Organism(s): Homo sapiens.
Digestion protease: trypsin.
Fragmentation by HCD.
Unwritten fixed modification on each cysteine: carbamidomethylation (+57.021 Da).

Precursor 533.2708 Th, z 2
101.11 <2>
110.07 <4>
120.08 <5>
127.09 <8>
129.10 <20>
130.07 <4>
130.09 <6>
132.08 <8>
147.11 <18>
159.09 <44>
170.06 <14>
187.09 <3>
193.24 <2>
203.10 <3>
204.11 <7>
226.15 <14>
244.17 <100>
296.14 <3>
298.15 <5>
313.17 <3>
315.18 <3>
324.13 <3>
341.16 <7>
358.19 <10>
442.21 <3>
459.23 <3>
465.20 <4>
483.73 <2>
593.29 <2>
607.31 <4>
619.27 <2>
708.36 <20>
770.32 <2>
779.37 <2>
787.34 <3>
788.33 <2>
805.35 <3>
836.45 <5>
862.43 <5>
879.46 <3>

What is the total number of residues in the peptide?
8 residues in total.

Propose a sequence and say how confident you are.
(+43.01)-WKTTFDPK (very high)

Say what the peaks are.
101.11 [immonium K], 120.08 [immonium F], 129.10 [y1-H2O+], 130.09 [y1-NH3+], 147.11 [y1+], 159.09 [immonium W], 203.10 [int TT], 226.15 [y2-H2O+], 244.17 [y2+], 341.16 [b2-NH3+], 358.19 [b2+], 442.21 [b3-NH3+], 459.23 [b3+], 465.20 [int TTFD], 607.31 [y5+], 708.36 [y6+], 805.35 [b6-NH3+], 836.45 [y7+]

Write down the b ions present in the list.
b2 and b3.

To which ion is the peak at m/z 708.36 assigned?
The identity of the m/z 708.36 peak is y6+: the last 6 residues (TTFDPK), charge 1+.

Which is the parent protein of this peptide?
Plasma protease C1 inhibitor (SERPING1, P05155), residues 299 to 306.